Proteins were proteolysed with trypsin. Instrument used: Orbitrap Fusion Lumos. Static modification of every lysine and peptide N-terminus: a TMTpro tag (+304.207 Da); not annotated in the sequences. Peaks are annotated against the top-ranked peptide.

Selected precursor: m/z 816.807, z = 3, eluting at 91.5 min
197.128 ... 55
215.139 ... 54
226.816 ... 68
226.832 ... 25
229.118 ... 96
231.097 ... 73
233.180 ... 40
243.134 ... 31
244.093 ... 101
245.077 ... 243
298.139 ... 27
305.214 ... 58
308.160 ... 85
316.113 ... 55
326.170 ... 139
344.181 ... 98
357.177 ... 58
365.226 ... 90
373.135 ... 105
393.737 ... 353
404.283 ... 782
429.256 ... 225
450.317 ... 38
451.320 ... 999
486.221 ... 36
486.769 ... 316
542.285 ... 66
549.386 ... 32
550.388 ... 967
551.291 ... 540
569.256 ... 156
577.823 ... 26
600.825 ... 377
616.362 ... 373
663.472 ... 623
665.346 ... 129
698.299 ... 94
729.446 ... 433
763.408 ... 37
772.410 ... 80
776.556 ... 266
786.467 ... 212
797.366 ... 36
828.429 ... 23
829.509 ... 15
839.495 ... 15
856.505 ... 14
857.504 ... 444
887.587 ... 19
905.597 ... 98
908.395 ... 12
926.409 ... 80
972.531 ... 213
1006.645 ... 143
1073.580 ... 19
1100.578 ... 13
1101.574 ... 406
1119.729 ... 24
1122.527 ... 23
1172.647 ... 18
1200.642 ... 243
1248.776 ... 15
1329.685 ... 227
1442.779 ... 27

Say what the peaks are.
451.32	y(1)
550.39	y(2)
404.28	b(1)
663.47	y(3)
857.50	b(6)
729.45	b(4)
1101.57	b(8)
616.36	b(3)
776.56	y(4)
245.08	int DE
1200.64	b(9)
1329.69	b(10)
972.53	b(7)
786.47	b(5)
569.26	int PDIGAD
1006.65	y(6)
326.17	int PDI
373.14	int GADE
244.09	int GAD
344.18	int EIT
905.60	y(5)
229.12	int DI
231.10	int TE
357.18	int DIGA
305.21	tag ion
197.13	int IT-H2O
316.11	int ADE
215.14	int IT
243.13	int EI
1442.78	b(11)
1119.73	y(7)
887.59	y(5)-H2O
1073.58	a(8)
1172.65	a(9)
1248.78	y(8)
839.50	b(6)-H2O
829.51	a(6)

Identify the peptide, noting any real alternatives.
#1 VPDIGADEVEITEILVK [99%]

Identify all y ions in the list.
y1, y2, y3, y4, y5, y6, y7 and y8.

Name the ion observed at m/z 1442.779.
The annotation at m/z 1442.779 is b(11), which stands for the first 11 residues (VPDIGADEVEI), charge 1+.

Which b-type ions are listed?
b1, b3, b4, b5, b6, b7, b8, b9, b10 and b11.

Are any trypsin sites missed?
Zero.